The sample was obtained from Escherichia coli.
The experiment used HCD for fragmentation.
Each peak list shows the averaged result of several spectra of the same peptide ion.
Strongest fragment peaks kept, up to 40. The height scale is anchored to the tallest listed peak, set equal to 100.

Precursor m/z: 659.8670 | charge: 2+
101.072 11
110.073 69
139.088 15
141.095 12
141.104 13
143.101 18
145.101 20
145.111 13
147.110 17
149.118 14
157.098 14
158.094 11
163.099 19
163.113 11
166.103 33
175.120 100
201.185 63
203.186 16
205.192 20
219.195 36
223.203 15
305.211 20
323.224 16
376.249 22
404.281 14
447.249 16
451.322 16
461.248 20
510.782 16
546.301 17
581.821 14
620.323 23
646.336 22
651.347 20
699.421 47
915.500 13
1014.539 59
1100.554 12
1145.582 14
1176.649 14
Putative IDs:
- [+304.2054]-AEDSPLGGLR	very likely, 90%
Formula: C49[13C]7H95N16[15N]O19
Monoisotopic mass: 1317.7195 Da
Share of listed intensity explained: 26%
Cleavages seen: 3 of 9
From protein: Sensor histidine kinase CpxA (cpxA, P0AE82)
Stretches of unproven order: E2-D3, S4-L9
Fragment assignments: 175.120 (y1 +R), 699.421 (y7), 376.249 (b1 +[+304.2054]-A), 620.323 (b3 +ED), 158.094 (y1-NH3), 651.347 (prec-NH3^2), 305.211 (intact tag)